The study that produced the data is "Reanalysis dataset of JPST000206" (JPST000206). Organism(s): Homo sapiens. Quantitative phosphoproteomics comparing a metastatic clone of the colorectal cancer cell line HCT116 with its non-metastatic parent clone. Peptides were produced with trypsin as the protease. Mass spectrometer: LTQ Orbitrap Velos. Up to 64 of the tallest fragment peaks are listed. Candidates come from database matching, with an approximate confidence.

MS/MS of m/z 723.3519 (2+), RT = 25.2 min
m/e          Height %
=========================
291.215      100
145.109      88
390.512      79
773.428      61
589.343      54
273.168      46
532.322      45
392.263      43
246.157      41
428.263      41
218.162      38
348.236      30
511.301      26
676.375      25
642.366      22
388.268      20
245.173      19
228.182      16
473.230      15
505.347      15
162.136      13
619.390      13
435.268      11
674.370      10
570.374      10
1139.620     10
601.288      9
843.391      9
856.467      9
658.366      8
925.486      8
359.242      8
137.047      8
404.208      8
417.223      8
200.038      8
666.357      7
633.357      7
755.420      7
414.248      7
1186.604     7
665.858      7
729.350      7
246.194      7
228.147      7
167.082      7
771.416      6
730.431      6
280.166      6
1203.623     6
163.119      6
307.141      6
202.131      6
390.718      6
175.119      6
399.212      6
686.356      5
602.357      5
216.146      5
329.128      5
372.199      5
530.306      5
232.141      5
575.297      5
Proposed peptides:
  [iTRAQ4plex]-TLS[Phospho]M[Oxidation]PSGPSGK[iTRAQ4plex] - very high, 99%
Modified residues: an iTRAQ 4-plex tag on the N-terminus, phosphorylation on S3, oxidation on M4 and an iTRAQ 4-plex tag on K11 | Molecular formula: C52[13C]6H101N14[15N]2O22PS | Backbone bonds with an ion: 9 of 10 | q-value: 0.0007 | From protein: Guanine nucleotide exchange factor subunit RIC1 (RIC1, Q4ADV7) | Location: 1035-1045 | Neutral mass: 1444.689 Da | Stretches of unproven order: S3-M4
Fragment ions:
- 145.109: intact tag
- 218.162: a1
- 246.157: b1
- 291.215: y1
- 348.236: y2
- 359.242: b2
- 428.263: b3-H3PO4
- 435.268: y3
- 532.322: y4
- 575.297: b4-H3PO4
- 589.343: y5
- 658.366: y6-H2O
- 674.370: precursor-H3PO4^2
- 676.375: y6
- 755.420: y7-H2O
- 773.428: y7
- 856.467: y8-CH4SO